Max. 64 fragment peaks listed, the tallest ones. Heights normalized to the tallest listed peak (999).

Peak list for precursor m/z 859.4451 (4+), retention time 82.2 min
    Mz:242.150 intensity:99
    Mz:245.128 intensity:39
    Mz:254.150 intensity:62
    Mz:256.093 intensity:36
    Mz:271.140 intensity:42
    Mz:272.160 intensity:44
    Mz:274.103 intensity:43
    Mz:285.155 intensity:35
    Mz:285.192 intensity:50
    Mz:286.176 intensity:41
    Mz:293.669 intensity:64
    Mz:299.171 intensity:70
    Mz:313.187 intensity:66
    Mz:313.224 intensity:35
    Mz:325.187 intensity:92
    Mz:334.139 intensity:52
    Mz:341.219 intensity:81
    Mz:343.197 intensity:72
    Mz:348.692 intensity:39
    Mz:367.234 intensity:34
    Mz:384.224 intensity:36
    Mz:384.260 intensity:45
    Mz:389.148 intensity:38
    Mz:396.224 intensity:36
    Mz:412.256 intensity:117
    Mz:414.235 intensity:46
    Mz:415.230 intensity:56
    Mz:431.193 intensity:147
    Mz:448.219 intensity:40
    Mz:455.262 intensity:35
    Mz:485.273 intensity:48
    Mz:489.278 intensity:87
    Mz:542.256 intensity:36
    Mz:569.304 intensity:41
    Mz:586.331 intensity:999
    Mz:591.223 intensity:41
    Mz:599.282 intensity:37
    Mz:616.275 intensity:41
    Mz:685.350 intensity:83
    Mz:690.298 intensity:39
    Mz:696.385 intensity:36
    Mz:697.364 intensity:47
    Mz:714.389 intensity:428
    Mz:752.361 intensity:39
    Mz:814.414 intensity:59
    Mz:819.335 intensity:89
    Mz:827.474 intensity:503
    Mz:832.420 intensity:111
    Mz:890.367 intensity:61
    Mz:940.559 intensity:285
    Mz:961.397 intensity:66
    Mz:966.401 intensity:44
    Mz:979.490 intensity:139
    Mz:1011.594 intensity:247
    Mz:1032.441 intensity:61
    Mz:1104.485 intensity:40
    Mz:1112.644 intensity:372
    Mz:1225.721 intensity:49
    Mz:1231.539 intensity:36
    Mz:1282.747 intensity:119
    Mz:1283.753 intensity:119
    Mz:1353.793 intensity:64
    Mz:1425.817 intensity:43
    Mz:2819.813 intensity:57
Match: GAVLASDAFFPFADC(+57.02)VEAAAAAGITAIIQPGGSIR, probable, 90%
Modified residues: carbamidomethylation on C15
Elemental formula: C154H240N40O47S
Error: +5.0 ppm
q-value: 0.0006
Matched peaks: 586.331 y6 | 827.474 y8 | 714.389 y7 | 1112.644 y11 | 940.559 y9 | 1011.594 y10 | 431.193 internal PFAD | 979.490 b10 | 1283.753 y13 M+1 | 1282.747 y13 | 412.256 b5 | 832.420 b9 | 242.150 internal IQ | 489.278 y5 | 685.350 b8 | 341.219 b4 | 343.197 internal AGIT | 313.187 internal AAGI | 293.669 y6++ | 1353.793 y14 | 254.150 internal LAS-H2O | 814.414 b9-H2O | 415.230 y4-NH3 | 334.139 internal DAF | 1225.721 y12 | 697.364 y7-NH3 | 384.260 a5 | 272.160 internal LAS | 274.103 internal ASD | 271.140 internal AAAG | 591.223 internal PFADC(+57.02) | 569.304 y6-NH3 | 286.176 internal ITA | 348.692 y7-H2O++ | 245.128 internal FP | 389.148 internal C(+57.02)VE | 396.224 internal IQPG | 256.093 internal ASD-H2O | 696.385 y7-H2O | 285.155 y6-NH3++ | 313.224 a4

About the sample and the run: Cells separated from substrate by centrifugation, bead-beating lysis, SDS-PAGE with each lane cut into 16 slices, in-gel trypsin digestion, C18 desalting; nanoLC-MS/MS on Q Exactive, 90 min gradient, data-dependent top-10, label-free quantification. Sample conditions: organism: SEM1b microbial consortium (Ruminiclostridium thermocellum, Coprothermobacter proteolyticus, Methanothermobacter thermautotrophicus and others); material: cells from culture; medium: spruce cellulose medium; time: 23 h. Protein cleavage by trypsin. Fragmentation: HCD; instrument: Q Exactive.